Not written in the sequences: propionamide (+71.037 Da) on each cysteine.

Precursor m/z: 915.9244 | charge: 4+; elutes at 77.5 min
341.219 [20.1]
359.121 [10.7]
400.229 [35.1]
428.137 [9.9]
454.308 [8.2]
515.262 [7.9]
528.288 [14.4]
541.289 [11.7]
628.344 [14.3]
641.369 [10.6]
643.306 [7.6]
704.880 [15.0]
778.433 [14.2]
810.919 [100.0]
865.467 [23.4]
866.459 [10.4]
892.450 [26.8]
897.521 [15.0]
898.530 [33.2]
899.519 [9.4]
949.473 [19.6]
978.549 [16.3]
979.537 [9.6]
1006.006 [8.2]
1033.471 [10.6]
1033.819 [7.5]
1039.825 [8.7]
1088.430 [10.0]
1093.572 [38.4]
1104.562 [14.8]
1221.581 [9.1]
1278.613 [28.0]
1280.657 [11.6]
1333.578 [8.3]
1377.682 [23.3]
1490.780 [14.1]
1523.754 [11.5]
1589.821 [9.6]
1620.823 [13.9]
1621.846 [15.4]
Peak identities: y3 (400.229); y4 (528.288); y5 (641.369); y6 (778.433); y7 (865.467); y8 (978.549); y9 (1093.572); y12 2+ (704.880); y14 (1620.823); y14 2+ (810.919); y15 2+ (892.450); y16 2+ (949.473); y17 2+ (1006.006); y22 2+ (1278.613); b3 (359.121); b4-H2O (428.137); b10-NH3 (1088.430)
Match: DQDSVGEMKDEGEETLNYPDTTIDLSHLQPQR
Match confidence: 0.90
Other contenders: none in contention
Chemical formula: C152H238N42O61S | Calculated monoisotopic mass: 3659.6533 Da | Bonds covered: 14 of 31 | Protein match: Ribosome quality control complex subunit NEMF (NEMF, O60524) | Species: Homo sapiens | Order not shown by the fragments: D1-D3, S4-D10, E11-T15, P19-D20, T21-I23, P30-R32

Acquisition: Sample from Homo sapiens. The protease here was trypsin. Acquisition: HCD on Q Exactive HF.